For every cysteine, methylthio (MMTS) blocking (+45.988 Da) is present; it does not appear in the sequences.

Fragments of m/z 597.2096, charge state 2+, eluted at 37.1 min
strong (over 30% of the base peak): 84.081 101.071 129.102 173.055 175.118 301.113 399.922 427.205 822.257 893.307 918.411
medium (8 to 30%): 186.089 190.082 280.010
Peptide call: DGQACMDHDR - high, 99%
Modifications: only the fixed ones
Error: -1.1 ppm
Cleavages seen: 5 of 9
Protein: Leucine--tRNA ligase, cytoplasmic (CDC60, P26637)
Position in protein: 258-267
Residues the ladder does not order: D1-G2, C5-D7, H8-D9
Ion assignments: 101.071 = imm Q, 173.055 = b2+, 175.118 = y1+, 301.113 = b3+, 427.205 = y3+, 822.257 = y6+, 893.307 = y7+

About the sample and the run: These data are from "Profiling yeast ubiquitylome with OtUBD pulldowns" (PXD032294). The sample was taken from Saccharomyces cerevisiae. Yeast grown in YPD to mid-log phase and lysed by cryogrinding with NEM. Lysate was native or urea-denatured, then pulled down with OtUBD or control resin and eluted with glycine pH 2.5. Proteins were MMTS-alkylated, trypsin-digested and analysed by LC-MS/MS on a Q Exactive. Recorded for this sample: material: whole cell lysate, affinity pulldown eluate; medium: YPD; time: mid-exponential phase. The enzyme used for digestion was trypsin. The mass spectrometer used for acquisition was Q Exactive.